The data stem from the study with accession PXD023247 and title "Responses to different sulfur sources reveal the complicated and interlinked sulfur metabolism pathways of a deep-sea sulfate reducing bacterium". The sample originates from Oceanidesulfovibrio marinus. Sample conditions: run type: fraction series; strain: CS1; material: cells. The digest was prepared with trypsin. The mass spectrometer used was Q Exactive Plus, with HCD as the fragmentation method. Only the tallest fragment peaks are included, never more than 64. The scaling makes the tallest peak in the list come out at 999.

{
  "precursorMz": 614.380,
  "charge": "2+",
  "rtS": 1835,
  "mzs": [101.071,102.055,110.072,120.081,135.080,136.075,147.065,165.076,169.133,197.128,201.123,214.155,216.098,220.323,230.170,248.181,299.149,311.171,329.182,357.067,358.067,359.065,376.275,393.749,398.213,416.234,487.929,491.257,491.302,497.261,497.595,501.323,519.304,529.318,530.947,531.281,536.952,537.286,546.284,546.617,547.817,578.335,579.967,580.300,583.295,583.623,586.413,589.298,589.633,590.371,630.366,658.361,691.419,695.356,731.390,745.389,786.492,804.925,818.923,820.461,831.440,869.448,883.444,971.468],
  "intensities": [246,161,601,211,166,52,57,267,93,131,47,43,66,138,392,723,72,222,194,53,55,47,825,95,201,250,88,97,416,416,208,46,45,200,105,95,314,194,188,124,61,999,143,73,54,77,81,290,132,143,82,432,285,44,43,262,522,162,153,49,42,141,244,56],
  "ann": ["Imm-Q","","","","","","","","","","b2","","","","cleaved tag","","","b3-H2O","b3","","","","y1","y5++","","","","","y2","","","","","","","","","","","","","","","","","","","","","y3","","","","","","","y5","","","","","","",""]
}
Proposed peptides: {"ISQLPVVDK(+229.16)": 0.99}
Formula: C53[13C]4H99N12[15N]O16
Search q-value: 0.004
Source protein: CBS domain-containing protein (DQK91_10005, A0A6P1ZHV5)
Observed mass: 1226.745 Da